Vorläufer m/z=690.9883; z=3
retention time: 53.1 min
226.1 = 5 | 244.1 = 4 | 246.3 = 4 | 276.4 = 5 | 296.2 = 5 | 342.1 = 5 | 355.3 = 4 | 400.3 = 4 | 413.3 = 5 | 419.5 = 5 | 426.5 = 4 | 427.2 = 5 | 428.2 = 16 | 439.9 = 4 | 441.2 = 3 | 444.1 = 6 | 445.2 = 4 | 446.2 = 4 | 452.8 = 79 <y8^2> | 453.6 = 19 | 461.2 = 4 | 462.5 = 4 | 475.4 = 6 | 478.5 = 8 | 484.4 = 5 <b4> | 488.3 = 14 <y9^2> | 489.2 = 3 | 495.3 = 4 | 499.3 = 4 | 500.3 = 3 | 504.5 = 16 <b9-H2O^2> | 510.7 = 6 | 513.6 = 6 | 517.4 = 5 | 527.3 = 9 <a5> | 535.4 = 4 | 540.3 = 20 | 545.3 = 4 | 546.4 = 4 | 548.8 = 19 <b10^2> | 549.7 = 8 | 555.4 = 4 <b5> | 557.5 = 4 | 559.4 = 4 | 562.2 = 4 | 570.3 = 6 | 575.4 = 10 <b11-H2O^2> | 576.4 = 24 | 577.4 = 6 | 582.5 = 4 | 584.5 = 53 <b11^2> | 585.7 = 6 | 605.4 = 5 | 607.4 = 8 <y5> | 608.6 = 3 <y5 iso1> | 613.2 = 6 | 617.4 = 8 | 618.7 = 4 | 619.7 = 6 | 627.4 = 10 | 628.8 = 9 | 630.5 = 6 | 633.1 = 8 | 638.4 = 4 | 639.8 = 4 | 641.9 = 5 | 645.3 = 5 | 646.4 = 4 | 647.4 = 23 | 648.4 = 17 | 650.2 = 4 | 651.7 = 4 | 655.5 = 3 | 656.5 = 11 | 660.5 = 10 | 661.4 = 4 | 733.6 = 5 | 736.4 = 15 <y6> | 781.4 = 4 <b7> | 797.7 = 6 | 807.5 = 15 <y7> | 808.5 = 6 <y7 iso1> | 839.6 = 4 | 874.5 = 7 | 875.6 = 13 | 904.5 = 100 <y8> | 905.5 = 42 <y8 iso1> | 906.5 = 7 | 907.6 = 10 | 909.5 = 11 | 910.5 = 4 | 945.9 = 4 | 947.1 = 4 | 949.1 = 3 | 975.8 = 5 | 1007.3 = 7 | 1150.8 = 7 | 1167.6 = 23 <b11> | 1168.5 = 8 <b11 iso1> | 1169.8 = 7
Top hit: EEPKAEPEDAAPAEETTTR 99%
Mods: none; Formula: C85H135N23O37; Precursor error: +2.0 ppm; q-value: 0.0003; Measured neutral mass: 2069.943 Da; Order taken from the database: E1-K4, E6-P7, E8-A10, E15-R19

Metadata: The study's record names Triticum aestivum and [Pennisetum] glaucum subsp. monodii. SDS/phenol protein extraction, SDS-PAGE pre-fractionation, in-gel trypsin digestion; 1 µg peptides on EASY-Spray C18 50 cm column, 90 min gradient, nESI-MS/MS on LTQ Orbitrap Elite, top-20 CID data-dependent acquisition; NSAF label-free quantification. The sample: extract: total protein, SDS-PAGE pre-fractionated, in-gel tryptic digest. Digestion: trypsin. The spectra come from LTQ Orbitrap Elite, and fragmentation was by CID. Fragment m/z values are accurate only to about 0.5.